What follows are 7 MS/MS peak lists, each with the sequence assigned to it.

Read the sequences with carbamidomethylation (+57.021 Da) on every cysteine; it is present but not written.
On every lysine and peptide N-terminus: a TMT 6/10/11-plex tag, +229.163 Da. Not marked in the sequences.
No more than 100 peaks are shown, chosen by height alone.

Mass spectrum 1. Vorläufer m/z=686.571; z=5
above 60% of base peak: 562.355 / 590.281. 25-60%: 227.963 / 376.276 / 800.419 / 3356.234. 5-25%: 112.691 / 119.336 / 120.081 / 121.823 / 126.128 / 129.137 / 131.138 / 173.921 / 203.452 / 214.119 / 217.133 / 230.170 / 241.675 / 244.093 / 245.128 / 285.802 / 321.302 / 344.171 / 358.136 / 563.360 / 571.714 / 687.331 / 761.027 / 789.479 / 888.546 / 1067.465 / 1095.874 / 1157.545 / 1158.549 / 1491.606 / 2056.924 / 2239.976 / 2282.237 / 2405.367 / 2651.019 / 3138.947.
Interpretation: NMDPLNENIVSLLQGSQDPFVVNIWK
Assignment confidence: high
Next best: none found
Neutral mass: 3427.819 Da
Order taken from the database: N1-D3, P4-L5, N6-N8, I9-V21, N23-I24
Fragment matches: 562.355 y2 | 590.281 b3 | 376.276 y1 | 800.419 b5 | 120.081 imm F | 358.136 int. NEN | 131.138 tag reporter | 126.128 tag reporter | 1157.545 b8 | 230.170 tag ion | 789.479 y4 | 888.546 y5 | 1158.549 b8 isotope | 129.137 tag reporter | 563.360 y2 isotope

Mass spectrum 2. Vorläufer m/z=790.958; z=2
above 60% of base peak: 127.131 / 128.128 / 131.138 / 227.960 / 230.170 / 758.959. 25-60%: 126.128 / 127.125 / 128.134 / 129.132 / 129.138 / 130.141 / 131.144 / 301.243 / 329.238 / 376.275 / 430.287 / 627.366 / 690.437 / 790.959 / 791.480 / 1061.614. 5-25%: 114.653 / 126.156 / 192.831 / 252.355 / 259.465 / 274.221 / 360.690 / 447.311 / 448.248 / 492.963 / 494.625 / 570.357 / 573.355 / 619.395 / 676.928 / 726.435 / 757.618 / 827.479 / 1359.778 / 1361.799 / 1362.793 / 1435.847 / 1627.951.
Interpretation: VTM(ox)NVTAATAK
Assignment confidence: very high
Next best: none found
Neutral mass: 1579.901 Da
Order taken from the database: M3-T6, A8-T9
Fragment matches: 758.959 prec-CH4SO 2+ | 131.138 tag reporter | 230.170 tag ion | 127.131 tag reporter | 128.128 tag reporter | 131.144 tag reporter | 126.128 tag reporter | 130.141 tag reporter | 128.134 tag reporter | 127.125 tag reporter | 301.243 a1 | 329.238 b1 | 129.138 tag reporter | 129.132 tag reporter | 627.366 b4-CH4SO | 376.275 y1 | 430.287 b2 | 690.437 y5 | 790.959 prec 2+ | 447.311 y2 | 726.435 b5-CH4SO | 827.479 b6-CH4SO | 619.395 y4

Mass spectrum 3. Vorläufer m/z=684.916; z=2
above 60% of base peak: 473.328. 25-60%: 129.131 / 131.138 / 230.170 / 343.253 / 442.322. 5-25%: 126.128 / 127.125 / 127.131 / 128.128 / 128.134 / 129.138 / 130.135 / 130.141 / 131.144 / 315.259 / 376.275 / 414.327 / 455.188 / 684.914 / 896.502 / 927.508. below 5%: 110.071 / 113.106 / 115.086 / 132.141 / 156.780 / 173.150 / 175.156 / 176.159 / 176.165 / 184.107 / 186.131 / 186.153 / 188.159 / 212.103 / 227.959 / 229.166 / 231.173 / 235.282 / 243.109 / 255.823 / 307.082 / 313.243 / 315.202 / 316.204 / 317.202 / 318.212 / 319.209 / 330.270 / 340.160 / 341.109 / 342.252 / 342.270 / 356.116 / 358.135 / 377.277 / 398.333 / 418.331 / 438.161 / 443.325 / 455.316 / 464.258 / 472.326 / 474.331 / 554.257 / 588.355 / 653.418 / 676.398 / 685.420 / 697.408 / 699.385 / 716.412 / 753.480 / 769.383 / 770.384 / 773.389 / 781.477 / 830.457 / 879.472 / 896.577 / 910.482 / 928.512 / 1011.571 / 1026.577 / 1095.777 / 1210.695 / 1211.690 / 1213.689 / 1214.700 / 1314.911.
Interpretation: LVPNQDPK
Assignment confidence: very high
Next best: none found
Neutral mass: 1367.817 Da
Order taken from the database: none
Fragment matches: 473.328 y2 | 343.253 b1 | 230.170 tag ion | 131.138 tag reporter | 442.322 b2 | 129.131 tag reporter | 126.128 tag reporter | 927.508 y6 | 130.141 tag reporter | 128.128 tag reporter | 129.138 tag reporter | 315.259 a1 | 127.131 tag reporter | 896.502 b6 | 127.125 tag reporter | 131.144 tag reporter | 684.914 prec 2+ | 130.135 tag reporter | 128.134 tag reporter | 414.327 a2 | 376.275 y1 | 455.188 int. PNQD | 212.103 int. PN | 588.355 y3 | 340.160 int. PNQ | 716.412 y4 | 1026.577 y7 | 474.331 y2 isotope | 753.480 a5 | 830.457 y5 | 653.418 b4 | 928.512 y6 isotope | 455.316 y2-H2O | 699.385 y4-NH3 | 358.135 int. NQD | 243.109 int. NQ | 464.258 y6 2+ | 443.325 b2 isotope | 132.141 tag reporter isotope | 231.173 tag ion isotope | 676.398 prec-NH3 2+ | 377.277 y1 isotope | 781.477 b5 | 685.420 prec 2+ isotope | 910.482 y6-NH3 | 879.472 b6-NH3 | 184.107 int. PN-CO

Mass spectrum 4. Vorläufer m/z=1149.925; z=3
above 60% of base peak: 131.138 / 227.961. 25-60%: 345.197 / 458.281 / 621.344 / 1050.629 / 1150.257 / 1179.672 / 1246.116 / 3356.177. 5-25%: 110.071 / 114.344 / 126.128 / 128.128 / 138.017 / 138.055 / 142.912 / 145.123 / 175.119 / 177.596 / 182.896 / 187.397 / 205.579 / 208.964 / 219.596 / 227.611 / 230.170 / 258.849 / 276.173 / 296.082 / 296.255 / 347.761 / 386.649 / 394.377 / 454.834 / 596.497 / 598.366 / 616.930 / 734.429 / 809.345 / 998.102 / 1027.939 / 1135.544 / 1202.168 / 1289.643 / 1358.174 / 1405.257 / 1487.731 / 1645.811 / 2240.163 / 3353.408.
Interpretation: DIYIHSAPEENEELRQDEPLLENVPIR
Assignment confidence: high
Next best: none found
Neutral mass: 3446.753 Da
Order taken from the database: H5-D17, P19-E22, N23-I26
Fragment matches: 131.138 tag reporter | 458.281 b2 | 1050.629 y9 | 621.344 b3 | 1179.672 y10 | 345.197 b1 | 128.128 tag reporter | 734.429 b4 | 126.128 tag reporter | 175.119 y1 | 110.071 imm H | 598.366 y5 | 230.170 tag ion

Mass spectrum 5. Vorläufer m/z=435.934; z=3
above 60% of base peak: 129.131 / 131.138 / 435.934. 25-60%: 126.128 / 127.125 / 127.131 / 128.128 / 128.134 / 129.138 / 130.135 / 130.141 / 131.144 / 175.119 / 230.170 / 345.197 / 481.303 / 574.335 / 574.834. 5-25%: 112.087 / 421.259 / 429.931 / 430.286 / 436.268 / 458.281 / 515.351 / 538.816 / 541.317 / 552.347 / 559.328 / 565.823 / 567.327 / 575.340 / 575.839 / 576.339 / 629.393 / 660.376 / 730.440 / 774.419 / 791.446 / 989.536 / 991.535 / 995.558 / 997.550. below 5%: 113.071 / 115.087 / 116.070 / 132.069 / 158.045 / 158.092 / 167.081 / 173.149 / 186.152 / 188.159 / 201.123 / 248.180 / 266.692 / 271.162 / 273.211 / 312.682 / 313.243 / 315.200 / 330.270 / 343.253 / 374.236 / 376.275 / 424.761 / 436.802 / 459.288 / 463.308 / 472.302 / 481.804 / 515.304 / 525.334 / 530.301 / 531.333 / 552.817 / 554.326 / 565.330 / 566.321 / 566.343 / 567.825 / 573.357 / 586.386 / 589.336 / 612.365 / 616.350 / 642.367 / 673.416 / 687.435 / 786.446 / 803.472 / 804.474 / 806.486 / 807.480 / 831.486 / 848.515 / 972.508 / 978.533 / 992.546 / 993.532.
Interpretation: DLTTNKR
Assignment confidence: very high
Next best: none found
Neutral mass: 1304.780 Da
Order taken from the database: none
Fragment matches: 435.934 prec 3+ | 131.138 tag reporter | 129.131 tag reporter | 126.128 tag reporter | 128.128 tag reporter | 127.131 tag reporter | 129.138 tag reporter | 130.141 tag reporter | 230.170 tag ion | 131.144 tag reporter | 345.197 b1 | 130.135 tag reporter | 127.125 tag reporter | 481.303 y6 2+ | 128.134 tag reporter | 175.119 y1 | 458.281 b2 | 559.328 b3 | 436.268 prec 3+ isotope | 430.286 a2 | 541.317 b3-H2O | 629.393 y3-NH3 | 515.351 y2-NH3 | 730.440 y4-NH3 | 112.087 imm R-NH3 | 660.376 b4 | 774.419 b5 | 429.931 prec-H2O 3+ | 158.092 y1-NH3 | 424.761 y5 2+ | 642.367 b4-H2O | 459.288 b2 isotope | 831.486 y5-NH3 | 315.200 y3-NH3 2+ | 531.333 a3 | 566.343 b6 2+ | 481.804 y6 2+ isotope | 573.357 int. TNK | 472.302 y6-H2O 2+ | 374.236 y4 2+ | 848.515 y5 | 266.692 y2 2+

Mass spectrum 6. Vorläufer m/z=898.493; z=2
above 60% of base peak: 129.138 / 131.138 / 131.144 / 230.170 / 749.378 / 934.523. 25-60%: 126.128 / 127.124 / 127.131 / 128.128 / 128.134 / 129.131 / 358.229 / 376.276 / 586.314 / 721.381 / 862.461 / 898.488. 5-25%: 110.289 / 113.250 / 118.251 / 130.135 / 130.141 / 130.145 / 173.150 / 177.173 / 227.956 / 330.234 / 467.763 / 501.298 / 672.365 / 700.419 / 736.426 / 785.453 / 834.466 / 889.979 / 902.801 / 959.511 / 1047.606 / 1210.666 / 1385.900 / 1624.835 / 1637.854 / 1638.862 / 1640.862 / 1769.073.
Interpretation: QGNGYIPTSCLK
Assignment confidence: very high
Next best: none found
Neutral mass: 1794.971 Da
Order taken from the database: G2-G4, S9-L11
Fragment matches: 131.138 tag reporter | 934.523 y6 | 749.378 b5 | 131.144 tag reporter | 129.138 tag reporter | 230.170 tag ion | 862.461 b6 | 898.488 prec 2+ | 126.128 tag reporter | 129.131 tag reporter | 128.128 tag reporter | 128.134 tag reporter | 721.381 a5 | 127.131 tag reporter | 127.124 tag reporter | 586.314 b4 | 376.276 y1 | 358.229 b1 | 130.141 tag reporter | 889.979 prec-NH3 2+ | 834.466 a6 | 330.234 a1 | 130.135 tag reporter | 736.426 y4 | 1047.606 y7 | 501.298 a3 | 1210.666 y8 | 130.145 tag reporter | 959.511 b7 | 467.763 y6 2+

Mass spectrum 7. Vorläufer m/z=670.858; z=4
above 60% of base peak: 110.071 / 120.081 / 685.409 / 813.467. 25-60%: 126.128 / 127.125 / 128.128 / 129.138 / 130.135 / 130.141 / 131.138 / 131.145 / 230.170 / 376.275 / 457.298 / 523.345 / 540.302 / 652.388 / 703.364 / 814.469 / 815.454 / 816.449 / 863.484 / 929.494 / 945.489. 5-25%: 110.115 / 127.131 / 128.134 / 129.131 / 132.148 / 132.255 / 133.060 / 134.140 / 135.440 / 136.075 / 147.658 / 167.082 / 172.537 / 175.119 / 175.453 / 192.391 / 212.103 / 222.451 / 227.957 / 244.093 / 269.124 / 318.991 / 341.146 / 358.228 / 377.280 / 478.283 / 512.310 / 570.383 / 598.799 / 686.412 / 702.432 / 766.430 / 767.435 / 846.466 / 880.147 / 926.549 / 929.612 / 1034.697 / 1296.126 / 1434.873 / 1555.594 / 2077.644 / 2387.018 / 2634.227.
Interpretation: QVIDQIQGGFFSPGNPNEFK
Assignment confidence: very high
Next best: none found
Neutral mass: 2679.403 Da
Order taken from the database: Q7-N15
Fragment matches: 120.081 imm F | 813.467 b5 | 685.409 b4 | 131.138 tag reporter | 376.275 y1 | 863.484 y5 | 457.298 b2 | 523.345 y2 | 130.141 tag reporter | 126.128 tag reporter | 230.170 tag ion | 814.469 b5 isotope | 131.145 tag reporter | 128.128 tag reporter | 129.138 tag reporter | 127.125 tag reporter | 652.388 y3 | 130.135 tag reporter | 766.430 y4 | 570.383 b3 | 129.131 tag reporter | 127.131 tag reporter | 358.228 b1 | 926.549 b6 | 686.412 b4 isotope | 212.103 int. NP | 128.134 tag reporter | 269.124 int. PGN | 244.093 int. DQ | 341.146 int. PNE | 767.435 y4 isotope | 377.280 y1 isotope

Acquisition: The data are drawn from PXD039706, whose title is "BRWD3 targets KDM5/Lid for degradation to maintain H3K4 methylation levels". The origin of the sample is Drosophila melanogaster. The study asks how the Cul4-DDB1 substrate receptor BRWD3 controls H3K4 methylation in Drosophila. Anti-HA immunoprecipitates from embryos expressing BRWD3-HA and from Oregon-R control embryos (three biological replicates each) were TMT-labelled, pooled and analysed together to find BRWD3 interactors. 18-24 h embryos lysed in NP40 buffer; anti-HA magnetic bead IP; methanol/chloroform precipitation, trypsin digestion, TMT10plex labelling, pooled; MudPIT (C18/SCX) nanoLC-MS/MS with data-dependent HCD on Orbitrap. Proteins were subjected to digestion with trypsin. Instrument: Orbitrap Fusion, HCD.